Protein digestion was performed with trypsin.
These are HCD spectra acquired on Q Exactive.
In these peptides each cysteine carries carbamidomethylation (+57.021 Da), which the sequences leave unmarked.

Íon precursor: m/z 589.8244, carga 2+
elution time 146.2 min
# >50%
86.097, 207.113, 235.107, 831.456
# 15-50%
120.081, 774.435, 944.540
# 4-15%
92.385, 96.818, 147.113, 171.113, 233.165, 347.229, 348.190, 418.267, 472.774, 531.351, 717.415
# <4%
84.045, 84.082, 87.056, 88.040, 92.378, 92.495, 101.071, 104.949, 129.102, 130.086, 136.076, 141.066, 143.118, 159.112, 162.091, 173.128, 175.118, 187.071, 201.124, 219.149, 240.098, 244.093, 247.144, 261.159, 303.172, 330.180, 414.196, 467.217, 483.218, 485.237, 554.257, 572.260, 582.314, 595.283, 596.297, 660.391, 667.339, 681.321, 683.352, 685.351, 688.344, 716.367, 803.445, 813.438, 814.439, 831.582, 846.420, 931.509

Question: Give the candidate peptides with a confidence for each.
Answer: SFIGGGELASLK (firm, 99%)

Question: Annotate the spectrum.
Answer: {"immonium E-H2O": 84.05, "immonium K-NH3": 84.08, "immonium L/I": 86.10, "immonium F": 120.08, "y1-H2O": 129.10, "y1-NH3": 130.09, "int IG-CO": 143.12, "y1": 147.11, "int IG": 171.11, "int SL-CO": 173.13, "int GE": 187.07, "int SL": 201.12, "a2": 207.11, "int FI-CO": 233.17, "b2": 235.11, "int GGE": 244.09, "int FI": 261.16, "b3-H2O": 330.18, "y3": 347.23, "b3": 348.19, "y4": 418.27, "y10²⁺": 472.77, "y5": 531.35, "y6": 660.39, "y7": 717.42, "y8": 774.44, "y9-H2O": 813.44, "y9-H2O iso1": 814.44, "y9": 831.46, "y10": 944.54}

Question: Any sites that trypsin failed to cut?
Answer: It has none.

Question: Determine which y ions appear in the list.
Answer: y1, y3, y4, y5, y6, y7, y8, y9 and y10.

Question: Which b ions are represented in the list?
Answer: b2 and b3.